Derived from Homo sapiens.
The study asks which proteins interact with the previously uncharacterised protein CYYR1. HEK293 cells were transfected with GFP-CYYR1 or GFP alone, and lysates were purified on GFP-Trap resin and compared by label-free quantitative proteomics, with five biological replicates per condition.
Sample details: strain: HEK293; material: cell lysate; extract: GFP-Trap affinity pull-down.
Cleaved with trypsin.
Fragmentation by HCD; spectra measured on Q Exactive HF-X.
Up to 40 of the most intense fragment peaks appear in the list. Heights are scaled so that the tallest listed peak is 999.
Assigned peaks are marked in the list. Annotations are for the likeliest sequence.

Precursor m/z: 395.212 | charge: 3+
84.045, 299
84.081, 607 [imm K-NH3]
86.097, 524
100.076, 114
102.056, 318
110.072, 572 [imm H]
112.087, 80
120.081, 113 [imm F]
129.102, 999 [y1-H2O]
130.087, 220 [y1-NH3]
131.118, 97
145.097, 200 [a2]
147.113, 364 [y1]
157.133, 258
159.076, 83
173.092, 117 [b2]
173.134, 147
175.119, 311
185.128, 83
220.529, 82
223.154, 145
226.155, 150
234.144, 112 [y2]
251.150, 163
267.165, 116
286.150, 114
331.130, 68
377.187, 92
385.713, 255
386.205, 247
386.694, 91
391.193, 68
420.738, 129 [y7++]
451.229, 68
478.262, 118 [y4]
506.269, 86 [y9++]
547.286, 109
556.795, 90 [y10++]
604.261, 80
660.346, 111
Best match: ATGNPKHPFSK (prob. 99%)
Molecular formula: C53H82N16O15 | Share of listed intensity explained: 47% | Species: Homo sapiens | Neutral mass: 1182.614 Da | Order not fixed by the main ion series: G3-N4, P5-H7, P8-F9